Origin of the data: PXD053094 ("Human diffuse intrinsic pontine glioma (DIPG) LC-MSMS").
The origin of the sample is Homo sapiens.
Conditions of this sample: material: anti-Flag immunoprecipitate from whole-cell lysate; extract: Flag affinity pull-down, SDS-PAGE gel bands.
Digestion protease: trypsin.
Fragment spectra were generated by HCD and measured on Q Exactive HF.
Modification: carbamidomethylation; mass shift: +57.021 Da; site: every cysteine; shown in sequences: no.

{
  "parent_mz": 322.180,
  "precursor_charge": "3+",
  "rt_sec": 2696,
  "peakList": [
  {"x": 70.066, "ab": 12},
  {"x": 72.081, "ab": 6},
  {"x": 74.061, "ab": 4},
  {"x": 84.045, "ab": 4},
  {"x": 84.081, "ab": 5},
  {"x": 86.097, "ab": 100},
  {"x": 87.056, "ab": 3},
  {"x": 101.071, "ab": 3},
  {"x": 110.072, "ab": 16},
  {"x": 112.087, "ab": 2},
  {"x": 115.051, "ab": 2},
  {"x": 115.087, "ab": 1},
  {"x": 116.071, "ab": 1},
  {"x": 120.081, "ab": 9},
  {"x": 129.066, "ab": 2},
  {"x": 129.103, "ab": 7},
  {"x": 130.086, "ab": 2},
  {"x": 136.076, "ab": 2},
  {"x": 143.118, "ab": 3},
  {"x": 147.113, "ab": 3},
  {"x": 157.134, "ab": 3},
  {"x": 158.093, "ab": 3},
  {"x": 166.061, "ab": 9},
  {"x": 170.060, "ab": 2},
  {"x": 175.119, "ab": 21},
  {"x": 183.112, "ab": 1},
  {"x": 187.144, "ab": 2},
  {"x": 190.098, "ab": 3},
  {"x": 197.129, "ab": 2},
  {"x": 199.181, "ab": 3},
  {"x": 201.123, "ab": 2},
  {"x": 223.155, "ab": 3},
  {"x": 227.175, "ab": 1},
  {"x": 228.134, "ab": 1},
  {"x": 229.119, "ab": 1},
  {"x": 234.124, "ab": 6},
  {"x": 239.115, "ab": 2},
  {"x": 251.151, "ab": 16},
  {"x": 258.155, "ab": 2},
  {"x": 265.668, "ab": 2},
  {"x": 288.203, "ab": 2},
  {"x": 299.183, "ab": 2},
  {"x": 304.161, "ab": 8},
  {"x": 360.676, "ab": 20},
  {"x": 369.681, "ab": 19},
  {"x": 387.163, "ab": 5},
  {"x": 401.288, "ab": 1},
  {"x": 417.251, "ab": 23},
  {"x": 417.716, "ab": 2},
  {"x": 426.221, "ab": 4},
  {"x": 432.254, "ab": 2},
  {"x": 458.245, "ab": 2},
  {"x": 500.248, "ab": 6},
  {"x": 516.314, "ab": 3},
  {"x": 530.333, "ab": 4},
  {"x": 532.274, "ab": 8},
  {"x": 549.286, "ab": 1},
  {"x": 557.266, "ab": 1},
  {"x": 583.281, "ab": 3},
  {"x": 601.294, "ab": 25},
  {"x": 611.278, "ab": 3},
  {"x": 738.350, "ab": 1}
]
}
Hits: {"LLHAEPER": 0.99}
Formula: C42H69N13O13
Theoretical neutral mass: 963.5138 Da
Backbone bonds with an ion: 5 of 7
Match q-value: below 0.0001
From protein: 3'-5' exoribonuclease HELZ2 (HELZ2, Q9BYK8)
Measured neutral mass: 963.518 Da
Peak assignments:
70.066  immonium P
84.045  immonium E-H2O
86.097  immonium L/I
110.072  immonium H
112.087  immonium R-NH3
158.093  y1-NH3
175.119  y1
199.181  a2
223.155  internal-LH-CO
227.175  b2
251.151  internal-LH
304.161  y2
360.676  y6-H2O^2
369.681  y6^2
426.221  y7^2
583.281  y5-H2O
601.294  y5
738.350  y6